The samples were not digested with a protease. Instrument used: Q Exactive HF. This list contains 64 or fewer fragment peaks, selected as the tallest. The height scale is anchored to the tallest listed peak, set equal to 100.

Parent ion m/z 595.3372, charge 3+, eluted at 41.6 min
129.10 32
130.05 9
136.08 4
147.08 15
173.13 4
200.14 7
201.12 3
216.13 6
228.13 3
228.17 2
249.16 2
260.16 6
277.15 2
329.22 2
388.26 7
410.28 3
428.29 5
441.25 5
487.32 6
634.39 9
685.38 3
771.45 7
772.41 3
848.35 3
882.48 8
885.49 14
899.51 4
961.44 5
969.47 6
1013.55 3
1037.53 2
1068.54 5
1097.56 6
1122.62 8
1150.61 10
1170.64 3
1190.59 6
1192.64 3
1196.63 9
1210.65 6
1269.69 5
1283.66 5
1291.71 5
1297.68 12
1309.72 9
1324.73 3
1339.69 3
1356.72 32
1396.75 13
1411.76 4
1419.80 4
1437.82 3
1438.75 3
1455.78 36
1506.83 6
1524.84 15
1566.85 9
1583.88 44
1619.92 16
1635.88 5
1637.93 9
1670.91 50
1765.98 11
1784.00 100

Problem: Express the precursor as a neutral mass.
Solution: 1782.990 Da, where the mass equals 3 times (m/z − 1.00728).

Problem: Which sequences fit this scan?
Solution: LSKVWRDQHFVKIQ
Estimated confidence: 0.99

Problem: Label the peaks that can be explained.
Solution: 1784.00 (prec), 1670.91 (y13), 1583.88 (y12), 1455.78 (y11), 1356.72 (y10), 1619.92 (b13-H2O), 147.08 (y1), 1524.84 (b12), 885.49 (b7), 1396.75 (b11), 1297.68 (b10), 1150.61 (b9), 1566.85 (y12-NH3), 634.39 (y5), 1637.93 (b13), 130.05 (y1-NH3), 1122.62 (a9), 882.48 (y7-NH3), 388.26 (y3), 771.45 (y6), 260.16 (y2), 216.13 (internal-SK), 1506.83 (b12-H2O), 487.32 (y4), 428.29 (b4), 1269.69 (a10), 173.13 (a2), 899.51 (y7), 1170.64 (y9), 201.12 (b2), 1013.55 (b8), 410.28 (b4-H2O), 1438.75 (y11-NH3), 1339.69 (y10-NH3), 228.17 (internal-KV), 329.22 (b3)